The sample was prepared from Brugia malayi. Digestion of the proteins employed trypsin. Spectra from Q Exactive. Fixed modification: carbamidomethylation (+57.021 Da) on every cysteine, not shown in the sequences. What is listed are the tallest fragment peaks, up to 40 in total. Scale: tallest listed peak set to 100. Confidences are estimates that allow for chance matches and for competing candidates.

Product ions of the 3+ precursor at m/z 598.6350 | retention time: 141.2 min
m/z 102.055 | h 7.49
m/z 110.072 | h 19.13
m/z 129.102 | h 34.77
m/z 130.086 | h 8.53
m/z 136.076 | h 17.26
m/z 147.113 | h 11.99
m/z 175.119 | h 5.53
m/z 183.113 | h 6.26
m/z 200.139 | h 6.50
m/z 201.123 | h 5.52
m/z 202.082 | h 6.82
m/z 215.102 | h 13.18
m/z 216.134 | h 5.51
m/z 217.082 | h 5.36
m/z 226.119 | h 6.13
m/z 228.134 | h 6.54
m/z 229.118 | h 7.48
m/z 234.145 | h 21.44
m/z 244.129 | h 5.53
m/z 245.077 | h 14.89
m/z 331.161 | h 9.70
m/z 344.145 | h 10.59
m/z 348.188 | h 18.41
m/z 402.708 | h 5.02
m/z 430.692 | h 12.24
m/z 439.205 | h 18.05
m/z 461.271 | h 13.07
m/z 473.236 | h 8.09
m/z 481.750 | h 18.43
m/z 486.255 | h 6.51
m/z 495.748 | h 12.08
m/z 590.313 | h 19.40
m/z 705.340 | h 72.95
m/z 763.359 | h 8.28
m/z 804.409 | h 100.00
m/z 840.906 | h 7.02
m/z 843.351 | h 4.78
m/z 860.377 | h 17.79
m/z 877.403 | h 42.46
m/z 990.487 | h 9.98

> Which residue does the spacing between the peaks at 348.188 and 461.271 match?
The spacing comes out at 113.083. That corresponds to leucine or isoleucine (L/I), residue mass 113.084.

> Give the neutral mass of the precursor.
(m/z − 1.00728) × 3 = 1792.883 Da.

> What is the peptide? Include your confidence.
IDKEYNNIVDELNSK
Chance of being right: 0.99

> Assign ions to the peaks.
804.409 [y7], 705.340 [y6], 877.403 [b7], 129.102 [y1-H2O], 234.145 [y2], 590.313 [y5], 348.188 [y3], 439.205 [b7++], 860.377 [b7-NH3], 136.076 [immonium Y], 245.077 [int(DE)], 215.102 [int(VD)], 461.271 [y4], 430.692 [b7-NH3++], 495.748 [b8++], 147.113 [y1], 344.145 [int(VDE)], 990.487 [b8], 331.161 [y3-NH3], 130.086 [y1-NH3], 763.359 [b6], 102.055 [immonium E], 229.118 [b2], 840.906 [y14++], 202.082 [int(NS)], 228.134 [int(NI)], 486.255 [b4], 200.139 [int(NI-CO)], 244.129 [int(DK)], 201.123 [a2], 216.134 [y2-H2O], 217.082 [int(DE-CO)], 402.708 [y7++]

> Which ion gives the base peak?
m/z 804.409 corresponds to y7, i.e. the last 7 residues (VDELNSK), charge 1+.

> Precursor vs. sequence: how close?
From the calculated m/z, 598.6354, an error of -0.6 ppm follows.